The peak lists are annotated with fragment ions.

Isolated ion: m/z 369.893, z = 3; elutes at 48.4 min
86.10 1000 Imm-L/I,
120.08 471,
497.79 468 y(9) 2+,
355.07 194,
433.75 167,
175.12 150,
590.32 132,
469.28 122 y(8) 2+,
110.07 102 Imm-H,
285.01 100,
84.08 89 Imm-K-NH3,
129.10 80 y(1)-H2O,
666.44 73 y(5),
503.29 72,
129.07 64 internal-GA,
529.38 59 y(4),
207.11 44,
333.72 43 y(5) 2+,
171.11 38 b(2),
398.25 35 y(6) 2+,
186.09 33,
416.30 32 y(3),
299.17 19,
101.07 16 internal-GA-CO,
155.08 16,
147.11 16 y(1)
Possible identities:
1. LGAAEHLIRK	99%
PTMs: none
Theoretical neutral mass: 1106.6560 Da
Cleavages seen: 7 of 9
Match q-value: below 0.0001
From protein: Signal peptidase I (lepB, Q88MY6)
Residues: 192-201

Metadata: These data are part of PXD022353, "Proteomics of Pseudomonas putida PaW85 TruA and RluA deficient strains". The sample was obtained from Pseudomonas putida KT2440. Conditions of this sample: strain: PaW85 (KT2440 isogenic); material: whole cells; genotype: rluA deletion; medium: M9 glucose + casamino acids; time: mid-log phase. The sample was digested using trypsin. Instrument = LTQ Orbitrap XL.